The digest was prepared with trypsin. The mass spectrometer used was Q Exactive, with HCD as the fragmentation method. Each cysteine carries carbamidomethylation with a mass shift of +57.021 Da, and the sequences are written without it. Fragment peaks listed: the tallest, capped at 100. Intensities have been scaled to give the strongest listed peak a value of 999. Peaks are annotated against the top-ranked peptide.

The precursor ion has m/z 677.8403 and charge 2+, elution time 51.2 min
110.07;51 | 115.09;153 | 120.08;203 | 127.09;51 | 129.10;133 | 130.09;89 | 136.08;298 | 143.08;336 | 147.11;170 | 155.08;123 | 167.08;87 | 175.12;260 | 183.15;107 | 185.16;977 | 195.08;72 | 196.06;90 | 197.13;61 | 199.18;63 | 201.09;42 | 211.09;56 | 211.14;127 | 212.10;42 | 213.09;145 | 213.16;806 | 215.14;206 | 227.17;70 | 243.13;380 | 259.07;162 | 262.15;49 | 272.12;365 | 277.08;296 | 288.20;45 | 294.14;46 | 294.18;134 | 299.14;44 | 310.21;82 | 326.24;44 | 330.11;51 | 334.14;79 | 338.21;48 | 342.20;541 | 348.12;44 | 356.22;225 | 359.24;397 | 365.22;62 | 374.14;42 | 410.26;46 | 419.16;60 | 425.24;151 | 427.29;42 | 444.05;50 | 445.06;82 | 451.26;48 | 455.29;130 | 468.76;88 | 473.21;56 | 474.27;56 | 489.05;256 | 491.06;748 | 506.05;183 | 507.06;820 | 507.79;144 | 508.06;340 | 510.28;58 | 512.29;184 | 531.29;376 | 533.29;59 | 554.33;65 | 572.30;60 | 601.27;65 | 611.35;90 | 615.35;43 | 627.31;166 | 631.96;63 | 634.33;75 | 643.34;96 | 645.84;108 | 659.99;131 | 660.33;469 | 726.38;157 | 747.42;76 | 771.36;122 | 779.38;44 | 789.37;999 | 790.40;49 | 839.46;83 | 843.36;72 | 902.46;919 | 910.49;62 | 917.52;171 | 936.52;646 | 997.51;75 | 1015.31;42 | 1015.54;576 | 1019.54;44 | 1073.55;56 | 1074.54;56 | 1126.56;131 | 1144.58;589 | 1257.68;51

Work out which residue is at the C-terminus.
K (lysine).

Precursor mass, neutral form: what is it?
The calculation (m/z − 1.00728) × 2 returns 1353.666 Da.

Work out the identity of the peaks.
147.11 (y1) | 294.18 (y2) | 365.22 (y3) | 512.29 (y4) | 627.31 (y5) | 726.38 (y6) | 839.46 (y7) | 936.52 (y8) | 468.76 (y8^2+) | 143.08 (b2) | 272.12 (b3) | 419.16 (b4) | 129.10 (y1-H2O) | 130.09 (y1-NH3) | 115.09 (a2) | 645.84 (parent-CH4SO^2+) | 120.08 (F immonium)

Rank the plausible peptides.
1) AAEM[Oxidation]PLVDFAFK: very strong, 99%

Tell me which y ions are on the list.
y1, y2, y3, y4, y5, y6, y7 and y8.

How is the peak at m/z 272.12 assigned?
The ion b3 accounts for m/z 272.12: the first 3 residues (AAE), charge 1+.

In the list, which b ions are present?
b2, b3 and b4.